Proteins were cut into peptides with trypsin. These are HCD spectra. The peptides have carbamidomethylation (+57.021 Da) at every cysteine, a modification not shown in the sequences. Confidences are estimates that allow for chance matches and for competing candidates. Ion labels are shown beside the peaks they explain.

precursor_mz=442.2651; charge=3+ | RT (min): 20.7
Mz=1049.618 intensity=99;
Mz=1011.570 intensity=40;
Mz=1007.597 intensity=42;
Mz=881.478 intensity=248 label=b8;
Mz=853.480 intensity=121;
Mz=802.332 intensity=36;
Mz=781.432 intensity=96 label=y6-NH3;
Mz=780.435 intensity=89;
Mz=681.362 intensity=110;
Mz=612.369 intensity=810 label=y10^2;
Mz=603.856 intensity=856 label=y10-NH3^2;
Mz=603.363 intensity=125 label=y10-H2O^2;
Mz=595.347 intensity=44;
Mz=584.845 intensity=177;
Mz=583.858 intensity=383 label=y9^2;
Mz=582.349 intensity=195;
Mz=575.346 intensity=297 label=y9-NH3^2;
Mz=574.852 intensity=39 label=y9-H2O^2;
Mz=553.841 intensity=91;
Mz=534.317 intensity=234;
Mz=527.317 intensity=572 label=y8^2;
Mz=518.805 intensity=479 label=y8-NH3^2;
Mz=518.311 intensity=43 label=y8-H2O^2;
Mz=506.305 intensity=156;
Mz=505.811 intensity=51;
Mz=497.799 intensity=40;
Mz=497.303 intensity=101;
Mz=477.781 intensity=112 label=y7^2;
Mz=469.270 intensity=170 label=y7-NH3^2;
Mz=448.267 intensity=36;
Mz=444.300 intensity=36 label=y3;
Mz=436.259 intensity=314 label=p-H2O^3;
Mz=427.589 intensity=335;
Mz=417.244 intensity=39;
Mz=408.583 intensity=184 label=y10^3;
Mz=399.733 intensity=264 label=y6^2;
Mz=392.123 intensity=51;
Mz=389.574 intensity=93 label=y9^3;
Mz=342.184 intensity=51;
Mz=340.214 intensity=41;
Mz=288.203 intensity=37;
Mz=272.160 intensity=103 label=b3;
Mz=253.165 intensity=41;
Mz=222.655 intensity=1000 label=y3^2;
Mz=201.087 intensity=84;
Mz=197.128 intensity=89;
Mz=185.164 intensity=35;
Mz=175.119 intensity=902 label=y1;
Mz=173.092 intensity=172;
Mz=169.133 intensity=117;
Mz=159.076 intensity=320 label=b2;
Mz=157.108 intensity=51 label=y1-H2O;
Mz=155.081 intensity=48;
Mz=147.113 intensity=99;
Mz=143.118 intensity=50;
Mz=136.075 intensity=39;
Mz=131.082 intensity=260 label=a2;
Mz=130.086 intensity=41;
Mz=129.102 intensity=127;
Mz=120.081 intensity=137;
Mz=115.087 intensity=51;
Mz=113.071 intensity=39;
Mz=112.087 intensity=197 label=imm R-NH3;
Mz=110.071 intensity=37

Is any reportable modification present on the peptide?
None to report.

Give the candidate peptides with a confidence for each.
TGLVRPQELRR
Estimated probability: 99%